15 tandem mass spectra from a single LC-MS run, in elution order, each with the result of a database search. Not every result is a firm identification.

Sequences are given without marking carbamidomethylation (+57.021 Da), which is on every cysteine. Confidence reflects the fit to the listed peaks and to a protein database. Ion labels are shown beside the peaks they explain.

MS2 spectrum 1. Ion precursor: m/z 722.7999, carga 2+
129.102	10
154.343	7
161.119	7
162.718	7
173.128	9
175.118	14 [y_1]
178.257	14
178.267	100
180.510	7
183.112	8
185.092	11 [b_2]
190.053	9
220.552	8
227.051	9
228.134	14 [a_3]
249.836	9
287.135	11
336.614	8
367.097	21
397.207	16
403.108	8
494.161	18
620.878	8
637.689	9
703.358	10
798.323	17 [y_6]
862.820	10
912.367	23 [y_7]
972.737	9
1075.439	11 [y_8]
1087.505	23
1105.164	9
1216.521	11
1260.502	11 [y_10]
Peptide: SPANYNTCTTCR
Posterior probability: 0.90
Modified residues: only the fixed ones
Theoretical neutral mass: 1443.5871 Da
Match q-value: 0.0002
Protein match: Zinc finger piccolo-type domain-containing protein (A0A8I5N092)

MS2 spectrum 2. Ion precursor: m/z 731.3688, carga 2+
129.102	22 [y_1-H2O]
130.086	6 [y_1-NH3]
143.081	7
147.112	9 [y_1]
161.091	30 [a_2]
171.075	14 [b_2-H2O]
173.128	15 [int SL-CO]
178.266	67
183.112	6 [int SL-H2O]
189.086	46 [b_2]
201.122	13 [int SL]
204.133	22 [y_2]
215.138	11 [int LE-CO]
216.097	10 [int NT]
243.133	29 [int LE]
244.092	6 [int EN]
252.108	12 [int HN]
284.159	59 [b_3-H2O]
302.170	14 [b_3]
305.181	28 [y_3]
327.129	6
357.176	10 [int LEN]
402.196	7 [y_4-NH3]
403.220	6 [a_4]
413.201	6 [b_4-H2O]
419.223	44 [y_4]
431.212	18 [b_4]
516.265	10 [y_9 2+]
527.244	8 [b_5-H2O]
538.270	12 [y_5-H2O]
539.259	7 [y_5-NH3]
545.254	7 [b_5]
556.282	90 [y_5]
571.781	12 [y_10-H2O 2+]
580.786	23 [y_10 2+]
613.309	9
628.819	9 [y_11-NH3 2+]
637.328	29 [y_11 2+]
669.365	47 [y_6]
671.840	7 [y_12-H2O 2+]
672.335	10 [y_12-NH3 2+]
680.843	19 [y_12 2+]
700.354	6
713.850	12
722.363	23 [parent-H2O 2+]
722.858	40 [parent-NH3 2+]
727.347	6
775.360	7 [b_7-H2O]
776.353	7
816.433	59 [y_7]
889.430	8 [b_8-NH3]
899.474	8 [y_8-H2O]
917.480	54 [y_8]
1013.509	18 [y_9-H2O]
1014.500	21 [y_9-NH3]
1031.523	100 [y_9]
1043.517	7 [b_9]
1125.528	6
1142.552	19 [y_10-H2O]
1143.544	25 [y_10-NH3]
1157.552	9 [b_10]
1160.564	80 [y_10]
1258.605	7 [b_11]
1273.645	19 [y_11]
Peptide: TSLENTFIHNTGK
Posterior probability: 0.99
Modified residues: none
Theoretical neutral mass: 1460.7260 Da
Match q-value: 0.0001
Protein match: Receptor-type tyrosine-protein phosphatase zeta (PTPRZ1, A0A096MQ68)

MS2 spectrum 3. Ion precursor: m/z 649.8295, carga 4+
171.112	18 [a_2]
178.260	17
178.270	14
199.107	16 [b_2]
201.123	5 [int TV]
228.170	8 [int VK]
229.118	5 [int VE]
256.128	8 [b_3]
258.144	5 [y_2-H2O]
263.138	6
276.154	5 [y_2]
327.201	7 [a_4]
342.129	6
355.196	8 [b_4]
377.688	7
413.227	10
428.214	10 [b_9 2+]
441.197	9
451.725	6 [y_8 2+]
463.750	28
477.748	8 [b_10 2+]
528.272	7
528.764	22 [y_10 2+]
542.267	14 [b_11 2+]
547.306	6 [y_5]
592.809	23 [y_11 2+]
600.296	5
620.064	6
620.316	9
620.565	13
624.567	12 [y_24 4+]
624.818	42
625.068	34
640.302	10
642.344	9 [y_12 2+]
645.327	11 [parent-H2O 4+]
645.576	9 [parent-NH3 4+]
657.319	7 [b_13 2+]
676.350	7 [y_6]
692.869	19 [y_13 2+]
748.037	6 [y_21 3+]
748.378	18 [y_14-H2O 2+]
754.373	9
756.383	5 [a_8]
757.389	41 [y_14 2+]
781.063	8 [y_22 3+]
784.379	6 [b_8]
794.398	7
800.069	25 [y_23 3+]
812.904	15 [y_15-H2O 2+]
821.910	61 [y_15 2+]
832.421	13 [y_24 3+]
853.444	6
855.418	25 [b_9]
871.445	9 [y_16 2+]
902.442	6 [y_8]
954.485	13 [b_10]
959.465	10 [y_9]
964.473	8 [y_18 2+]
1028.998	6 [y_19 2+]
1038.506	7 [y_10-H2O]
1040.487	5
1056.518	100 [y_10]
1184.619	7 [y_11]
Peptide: TPGVGKEDAVEETVKPGPEEGTLEK
Posterior probability: 0.99
Modified residues: none
Theoretical neutral mass: 2595.2916 Da
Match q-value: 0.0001
Protein match: Microtubule associated protein 1A (MAP1A, A0A096NSP2)

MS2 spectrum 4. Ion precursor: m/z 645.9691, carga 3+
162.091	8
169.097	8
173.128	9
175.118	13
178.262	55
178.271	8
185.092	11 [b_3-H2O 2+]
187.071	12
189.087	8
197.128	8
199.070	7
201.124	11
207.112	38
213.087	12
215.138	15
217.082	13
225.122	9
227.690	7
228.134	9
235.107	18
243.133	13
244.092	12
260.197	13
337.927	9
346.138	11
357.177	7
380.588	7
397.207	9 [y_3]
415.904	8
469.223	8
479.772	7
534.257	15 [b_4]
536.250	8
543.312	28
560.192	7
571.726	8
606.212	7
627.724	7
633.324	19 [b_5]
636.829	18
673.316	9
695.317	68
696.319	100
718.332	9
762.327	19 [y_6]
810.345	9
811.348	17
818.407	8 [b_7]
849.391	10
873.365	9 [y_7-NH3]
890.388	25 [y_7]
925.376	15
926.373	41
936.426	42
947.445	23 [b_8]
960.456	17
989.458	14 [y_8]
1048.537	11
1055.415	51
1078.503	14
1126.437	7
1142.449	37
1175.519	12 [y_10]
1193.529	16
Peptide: KEEFVQGEVQDSYSYK
Posterior probability: 0.99
Modified residues: none
Theoretical neutral mass: 1934.8898 Da
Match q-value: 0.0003
Protein match: Solute carrier family 17 member 6 (SLC17A6, A0A096MX10)
Apparently also in the isolation window: FSEDDPEYMR, charge 2, m/z 644.76; its peaks: y_1 175.118, b_2 235.107, y_3 469.223, y_5 695.317, y_6 810.345, y_7 925.376

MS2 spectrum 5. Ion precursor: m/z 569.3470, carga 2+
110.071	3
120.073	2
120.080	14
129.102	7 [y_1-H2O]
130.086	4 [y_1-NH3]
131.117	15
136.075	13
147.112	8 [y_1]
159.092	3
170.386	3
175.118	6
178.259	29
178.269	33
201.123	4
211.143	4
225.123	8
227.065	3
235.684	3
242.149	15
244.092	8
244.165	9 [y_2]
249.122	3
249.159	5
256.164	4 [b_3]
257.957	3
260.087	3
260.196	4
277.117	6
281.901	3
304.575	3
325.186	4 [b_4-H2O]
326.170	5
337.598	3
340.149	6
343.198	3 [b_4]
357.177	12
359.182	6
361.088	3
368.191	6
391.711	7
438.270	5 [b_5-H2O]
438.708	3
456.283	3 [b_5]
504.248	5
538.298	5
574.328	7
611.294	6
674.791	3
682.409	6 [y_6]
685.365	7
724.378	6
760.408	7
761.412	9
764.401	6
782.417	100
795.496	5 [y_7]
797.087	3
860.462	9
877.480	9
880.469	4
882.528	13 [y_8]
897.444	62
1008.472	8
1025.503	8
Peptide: AAISLIPEVPK
Posterior probability: 0.90
Modified residues: none
Theoretical neutral mass: 1136.6805 Da
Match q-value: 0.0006
Protein match: VPS35 endosomal protein-sorting factor-like (VPS35L, A0A2I3LSZ4)
Apparently also in the isolation window: LQDPFSLYR, charge 2, m/z 569.80; its peaks: y_1 175.118, b_2 242.149, b_3 357.177, y_4 538.298, y_5 685.365, y_6 782.417, y_7 897.444, y_8 1025.503

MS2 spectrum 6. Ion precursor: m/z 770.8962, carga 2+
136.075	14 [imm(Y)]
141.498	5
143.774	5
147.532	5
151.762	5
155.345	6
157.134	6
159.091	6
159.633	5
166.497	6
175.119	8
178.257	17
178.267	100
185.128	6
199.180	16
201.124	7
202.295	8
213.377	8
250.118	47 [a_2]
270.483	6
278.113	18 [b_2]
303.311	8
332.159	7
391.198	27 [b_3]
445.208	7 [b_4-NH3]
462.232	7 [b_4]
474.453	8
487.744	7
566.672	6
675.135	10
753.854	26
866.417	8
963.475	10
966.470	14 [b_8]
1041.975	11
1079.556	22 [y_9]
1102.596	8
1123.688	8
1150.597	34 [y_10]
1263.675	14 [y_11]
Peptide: NYIALEDFVEVTK
Posterior probability: 0.90
Modified residues: none
Theoretical neutral mass: 1539.7821 Da
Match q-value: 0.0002
Protein match: Wolframin (WFS1, A0A8I5NSY6)

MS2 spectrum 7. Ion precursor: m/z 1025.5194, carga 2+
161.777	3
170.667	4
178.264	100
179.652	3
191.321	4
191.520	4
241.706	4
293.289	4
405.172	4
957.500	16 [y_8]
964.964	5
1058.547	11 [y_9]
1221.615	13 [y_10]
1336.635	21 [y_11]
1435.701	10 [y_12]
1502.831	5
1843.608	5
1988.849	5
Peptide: IDSVSLVDYTPTDQDLLR
Posterior probability: 0.90
Modified residues: none
Theoretical neutral mass: 2049.0266 Da
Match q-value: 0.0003
Protein match: Guanine nucleotide-binding protein G(olf) subunit alpha (GNAL, A0A8I5R0H1)

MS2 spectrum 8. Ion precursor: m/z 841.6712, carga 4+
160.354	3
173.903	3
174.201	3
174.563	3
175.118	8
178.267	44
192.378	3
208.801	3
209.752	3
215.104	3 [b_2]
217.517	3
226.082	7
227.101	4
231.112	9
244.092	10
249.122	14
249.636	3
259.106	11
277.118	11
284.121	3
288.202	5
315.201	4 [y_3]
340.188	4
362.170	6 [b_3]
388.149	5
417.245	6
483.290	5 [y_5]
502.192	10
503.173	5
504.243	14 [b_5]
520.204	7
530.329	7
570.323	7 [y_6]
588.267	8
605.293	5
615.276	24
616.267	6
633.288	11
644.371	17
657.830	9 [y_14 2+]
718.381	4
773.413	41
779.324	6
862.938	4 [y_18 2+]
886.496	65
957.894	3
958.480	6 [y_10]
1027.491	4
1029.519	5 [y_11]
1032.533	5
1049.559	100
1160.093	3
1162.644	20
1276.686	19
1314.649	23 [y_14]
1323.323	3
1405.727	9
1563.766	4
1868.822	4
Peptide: DVFAALGSPAPAAGASGQAPELAPSTADSSVSPAPAK
Posterior probability: 0.90
Modified residues: none
Theoretical neutral mass: 3362.6630 Da
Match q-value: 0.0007
Protein match: Neural cell adhesion molecule 1 (NCAM1, A0A2I3NI70)

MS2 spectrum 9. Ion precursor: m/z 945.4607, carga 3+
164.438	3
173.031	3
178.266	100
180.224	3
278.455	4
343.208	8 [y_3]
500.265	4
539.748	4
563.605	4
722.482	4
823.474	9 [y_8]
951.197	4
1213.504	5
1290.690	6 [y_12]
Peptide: SVTDYDFAPFLNSSPQQNPAAQIPAR
Posterior probability: 0.60

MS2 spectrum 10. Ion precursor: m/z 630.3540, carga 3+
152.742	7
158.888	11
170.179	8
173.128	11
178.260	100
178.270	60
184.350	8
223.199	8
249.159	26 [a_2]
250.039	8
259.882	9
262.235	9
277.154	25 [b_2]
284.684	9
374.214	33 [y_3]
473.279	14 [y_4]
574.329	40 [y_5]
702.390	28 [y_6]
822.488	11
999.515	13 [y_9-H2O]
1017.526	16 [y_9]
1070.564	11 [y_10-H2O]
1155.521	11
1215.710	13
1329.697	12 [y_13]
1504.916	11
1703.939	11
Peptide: LYIGLAGLATDVQTVAQR
Posterior probability: 0.90
Modified residues: none
Theoretical neutral mass: 1888.0418 Da
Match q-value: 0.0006
Protein match: Proteasome subunit beta (PSMB3, A0A096P574)

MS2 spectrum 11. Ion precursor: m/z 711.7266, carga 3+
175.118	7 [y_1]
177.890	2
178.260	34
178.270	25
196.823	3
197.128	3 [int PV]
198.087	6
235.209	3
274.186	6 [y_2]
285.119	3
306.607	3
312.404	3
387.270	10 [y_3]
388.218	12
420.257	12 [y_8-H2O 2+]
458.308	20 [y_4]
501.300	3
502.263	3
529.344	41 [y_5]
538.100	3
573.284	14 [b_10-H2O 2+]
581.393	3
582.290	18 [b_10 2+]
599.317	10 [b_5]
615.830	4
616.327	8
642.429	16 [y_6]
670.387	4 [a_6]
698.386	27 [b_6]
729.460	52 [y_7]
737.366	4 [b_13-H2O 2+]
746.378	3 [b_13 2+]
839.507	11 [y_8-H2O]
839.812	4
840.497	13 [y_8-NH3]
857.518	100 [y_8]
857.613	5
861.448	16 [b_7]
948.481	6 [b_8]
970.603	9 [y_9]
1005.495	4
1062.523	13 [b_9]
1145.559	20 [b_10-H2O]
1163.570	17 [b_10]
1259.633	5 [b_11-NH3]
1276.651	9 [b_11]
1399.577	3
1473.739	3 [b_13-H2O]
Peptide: [Gln->pyro-Glu]-QYKPVVYSNTIQSLAAIVR
Posterior probability: 0.99
Modified residues: cyclisation to pyroglutamate on the N-terminus
Theoretical neutral mass: 2132.1630 Da
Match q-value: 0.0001

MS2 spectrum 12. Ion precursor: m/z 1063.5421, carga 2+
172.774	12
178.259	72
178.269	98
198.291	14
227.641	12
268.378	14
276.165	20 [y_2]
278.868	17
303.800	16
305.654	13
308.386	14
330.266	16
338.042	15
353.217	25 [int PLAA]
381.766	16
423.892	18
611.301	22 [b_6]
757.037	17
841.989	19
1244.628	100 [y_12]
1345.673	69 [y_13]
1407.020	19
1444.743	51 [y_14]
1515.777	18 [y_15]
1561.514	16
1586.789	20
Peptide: AEEPLAAVTPAVGLDLGMDTR
Posterior probability: 0.90
Modified residues: none
Theoretical neutral mass: 2125.0725 Da
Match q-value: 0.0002
Protein match: Amphiphysin (AMPH, A0A8I5R771)

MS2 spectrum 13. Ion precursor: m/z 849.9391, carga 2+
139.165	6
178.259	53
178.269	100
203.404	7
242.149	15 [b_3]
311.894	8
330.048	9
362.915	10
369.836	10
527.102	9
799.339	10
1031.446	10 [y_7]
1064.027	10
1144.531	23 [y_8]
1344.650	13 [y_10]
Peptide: GALLSLIEYYQWDK
Posterior probability: 0.90
Modified residues: none
Theoretical neutral mass: 1697.8665 Da
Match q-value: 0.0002
Protein match: Glutamate receptor (GRIA2, A0A2I3LN27)

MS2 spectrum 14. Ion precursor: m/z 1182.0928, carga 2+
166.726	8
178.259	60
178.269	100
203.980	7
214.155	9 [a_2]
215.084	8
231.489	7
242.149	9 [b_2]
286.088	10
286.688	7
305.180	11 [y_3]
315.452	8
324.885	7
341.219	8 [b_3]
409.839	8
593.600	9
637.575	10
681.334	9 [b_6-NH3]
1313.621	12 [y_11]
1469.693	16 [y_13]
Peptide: QIVWNGPVGVFEWEAFAQGTK
Posterior probability: 0.90
Modified residues: none
Theoretical neutral mass: 2362.1746 Da
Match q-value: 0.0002

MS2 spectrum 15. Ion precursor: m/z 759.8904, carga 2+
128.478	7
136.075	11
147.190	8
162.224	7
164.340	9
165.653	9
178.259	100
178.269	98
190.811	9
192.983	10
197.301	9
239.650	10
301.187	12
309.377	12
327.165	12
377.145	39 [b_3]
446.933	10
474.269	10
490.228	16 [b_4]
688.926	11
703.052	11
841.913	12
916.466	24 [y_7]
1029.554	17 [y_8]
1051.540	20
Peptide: M[Oxidation]TQLILKHM[Oxidation]ESR
Posterior probability: 0.90
Modified residues: oxidation on M1 and oxidation on M9
Theoretical neutral mass: 1517.7694 Da
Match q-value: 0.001
Protein match: 17beta-estradiol 17-dehydrogenase (HSD17B3, A0A096P266)

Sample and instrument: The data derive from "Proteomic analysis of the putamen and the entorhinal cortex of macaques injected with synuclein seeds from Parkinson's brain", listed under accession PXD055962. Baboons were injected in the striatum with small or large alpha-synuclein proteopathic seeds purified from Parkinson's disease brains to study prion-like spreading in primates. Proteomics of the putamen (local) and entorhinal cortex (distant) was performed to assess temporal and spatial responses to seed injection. Putamen and entorhinal cortex patches lysed in RIPA; 5 µg protein short SDS-PAGE, in-gel trypsin digestion, peptide extraction; label-free LC-MS/MS on Orbitrap Fusion Lumos. The sample: organism: Papio (baboon). Cleavage enzyme: trypsin. Mass spectrometer Orbitrap Fusion Lumos, fragmentation HCD.